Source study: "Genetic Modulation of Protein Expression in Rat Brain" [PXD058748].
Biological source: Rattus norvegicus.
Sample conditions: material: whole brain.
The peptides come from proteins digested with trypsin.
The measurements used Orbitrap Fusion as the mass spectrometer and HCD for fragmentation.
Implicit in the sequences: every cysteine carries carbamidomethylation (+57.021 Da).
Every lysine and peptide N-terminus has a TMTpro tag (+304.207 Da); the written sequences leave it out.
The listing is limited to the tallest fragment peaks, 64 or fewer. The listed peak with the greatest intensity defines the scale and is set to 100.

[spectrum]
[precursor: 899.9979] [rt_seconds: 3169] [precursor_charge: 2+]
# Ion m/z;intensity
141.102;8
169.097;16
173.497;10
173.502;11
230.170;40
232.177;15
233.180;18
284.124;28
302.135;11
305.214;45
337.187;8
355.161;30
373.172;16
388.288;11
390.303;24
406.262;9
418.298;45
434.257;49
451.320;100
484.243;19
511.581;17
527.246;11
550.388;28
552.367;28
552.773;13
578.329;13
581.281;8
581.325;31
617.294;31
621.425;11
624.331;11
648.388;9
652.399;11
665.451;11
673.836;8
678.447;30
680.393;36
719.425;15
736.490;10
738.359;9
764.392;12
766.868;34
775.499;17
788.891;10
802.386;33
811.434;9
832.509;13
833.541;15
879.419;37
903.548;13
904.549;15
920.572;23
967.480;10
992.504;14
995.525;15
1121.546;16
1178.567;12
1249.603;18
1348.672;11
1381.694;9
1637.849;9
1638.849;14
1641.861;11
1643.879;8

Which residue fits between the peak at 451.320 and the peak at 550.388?
Between the peaks lies a gap of 99.068, matching valine (V), for which the residue mass is 99.068.

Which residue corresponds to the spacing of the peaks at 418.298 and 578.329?
Taking the difference yields 160.031, in agreement with cysteine (C) with carbamidomethylation, residue mass 160.031.

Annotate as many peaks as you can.
451.320  y1 +K
550.388  y2 +V
621.425  y3 +A
678.447  y4 +G
920.572  y6 +LE
1381.694  y10
418.298  b1 +I
578.329  b2 +C
764.392  b4 +GE
879.419  b5 +D
992.504  b6 +L
1121.546  b7 +E
1178.567  b8 +G
1249.603  b9 +A
1348.672  b10 +V
903.548  y6-NH3
390.303  a1
305.214  whole tag
904.549  y6-NH3 isotope

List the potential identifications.
ICGEDLEGAVK
Est. probability: 99%

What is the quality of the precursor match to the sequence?
The theoretical m/z is 899.9969, which gives an error of +1.1 ppm.

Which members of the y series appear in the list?
y1, y2, y3, y4, y6 and y10.